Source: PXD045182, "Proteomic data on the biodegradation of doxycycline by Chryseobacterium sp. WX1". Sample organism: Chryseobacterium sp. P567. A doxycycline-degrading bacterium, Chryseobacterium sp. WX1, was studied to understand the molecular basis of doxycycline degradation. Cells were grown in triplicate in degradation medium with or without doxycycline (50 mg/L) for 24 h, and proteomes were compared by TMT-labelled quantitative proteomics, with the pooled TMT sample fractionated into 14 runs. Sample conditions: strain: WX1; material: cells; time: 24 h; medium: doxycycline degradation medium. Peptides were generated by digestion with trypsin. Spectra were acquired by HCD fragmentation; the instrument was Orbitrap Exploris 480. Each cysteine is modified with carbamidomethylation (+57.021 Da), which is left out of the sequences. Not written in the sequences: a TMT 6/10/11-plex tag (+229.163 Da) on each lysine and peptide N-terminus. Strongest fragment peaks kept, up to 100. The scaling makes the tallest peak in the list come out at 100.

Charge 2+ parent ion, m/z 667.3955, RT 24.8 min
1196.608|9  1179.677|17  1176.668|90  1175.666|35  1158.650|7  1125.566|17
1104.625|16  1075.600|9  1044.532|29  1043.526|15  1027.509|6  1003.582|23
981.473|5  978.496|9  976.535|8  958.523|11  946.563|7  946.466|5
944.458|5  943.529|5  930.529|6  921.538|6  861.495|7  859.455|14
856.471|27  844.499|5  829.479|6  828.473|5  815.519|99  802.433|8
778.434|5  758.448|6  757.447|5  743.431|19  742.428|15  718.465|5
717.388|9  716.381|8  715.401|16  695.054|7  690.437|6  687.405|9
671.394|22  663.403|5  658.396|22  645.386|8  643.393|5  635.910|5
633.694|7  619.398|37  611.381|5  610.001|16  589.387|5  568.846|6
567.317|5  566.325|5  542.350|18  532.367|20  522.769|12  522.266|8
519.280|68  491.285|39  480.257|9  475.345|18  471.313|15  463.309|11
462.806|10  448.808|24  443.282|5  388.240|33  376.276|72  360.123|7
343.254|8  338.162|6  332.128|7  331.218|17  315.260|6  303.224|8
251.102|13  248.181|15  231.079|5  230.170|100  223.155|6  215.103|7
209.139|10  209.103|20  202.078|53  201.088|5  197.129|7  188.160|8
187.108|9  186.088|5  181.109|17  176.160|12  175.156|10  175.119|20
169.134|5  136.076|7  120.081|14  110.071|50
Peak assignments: 230.170 = whole tag, 303.224 = a1, 331.218 = b1, 376.276 = y1, 388.240 = b2, 475.345 = y2, 491.285 = a3, 519.280 = b3, 532.367 = y3, 619.398 = y4, 658.396 = p-H2O++, 687.405 = a5, 715.401 = b5, 718.465 = y5, 802.433 = b6, 815.519 = y6, 859.455 = b7, 930.529 = a8, 946.563 = y7, 958.523 = b8, 1003.582 = y8
Plausible peptides: {"TGMPVSGVK": "strong, 90%"}
Formula: C53[13C]8H106N12[15N]2O16S
Theoretical neutral mass: 1332.7841 Da
Precursor error: -5.7 ppm
Explained intensity: 40%
Backbone bonds with an ion: 8 of 8
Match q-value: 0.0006
Residues whose order the peaks leave open: none